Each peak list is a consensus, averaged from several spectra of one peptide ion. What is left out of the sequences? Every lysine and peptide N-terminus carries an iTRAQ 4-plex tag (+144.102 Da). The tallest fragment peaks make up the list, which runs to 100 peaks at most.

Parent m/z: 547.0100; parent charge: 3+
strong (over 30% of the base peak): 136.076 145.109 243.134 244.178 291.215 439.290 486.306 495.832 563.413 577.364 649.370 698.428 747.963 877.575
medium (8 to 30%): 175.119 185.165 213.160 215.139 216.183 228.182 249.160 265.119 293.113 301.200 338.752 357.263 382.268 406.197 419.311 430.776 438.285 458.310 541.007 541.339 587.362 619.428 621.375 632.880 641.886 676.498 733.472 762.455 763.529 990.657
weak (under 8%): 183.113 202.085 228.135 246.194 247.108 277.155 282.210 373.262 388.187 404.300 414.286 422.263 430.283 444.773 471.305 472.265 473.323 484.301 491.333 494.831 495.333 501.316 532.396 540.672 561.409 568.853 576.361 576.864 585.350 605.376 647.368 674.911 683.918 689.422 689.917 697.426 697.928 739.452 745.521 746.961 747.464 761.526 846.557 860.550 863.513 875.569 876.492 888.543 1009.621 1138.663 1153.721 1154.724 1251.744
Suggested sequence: VLEYLNSIKK (prob. 99%)
PTMs: only the fixed ones | Calculated monoisotopic mass: 1638.0082 Da | Order not shown by the fragments: none
Peak annotations:
mz,ion
136.076,immonium Y
145.109,intact tag
202.085,int NS
215.139,int LE-CO
216.183,a1
228.135,int LN
243.134,int LE
244.178,b1
249.160,int YL-CO
265.119,int EY-CO
277.155,int YL
282.210,y2(2+)
291.215,y1
293.113,int EY
338.752,y3(2+)
357.263,b2
373.262,y4-H2O(2+)
382.268,y4(2+)
388.187,int LEY-H2O
406.197,int LEY
430.283,y5-H2O(2+)
430.776,y5-NH3(2+)
439.290,y5(2+)
458.310,a3
473.323,int SIK
486.306,b3
495.832,y6(2+)
541.007,parent-H2O(3+)
541.339,parent-NH3(3+)
563.413,y2
568.853,y7-NH3(2+)
577.364,y7(2+)
587.362,int NSIK
621.375,a4
632.880,y8-H2O(2+)
641.886,y8(2+)
649.370,b4
674.911,b9(2+)
676.498,y3
689.422,y9-H2O(2+)
689.917,y9-NH3(2+)
698.428,y9(2+)
745.521,y4-H2O
762.455,b5
763.529,y4
860.550,y5-NH3
876.492,b6
877.575,y5
990.657,y6
1153.721,y7
1154.724,y7 isotope

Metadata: The specimen is from Plasmodium falciparum. Fragmentation method: HCD.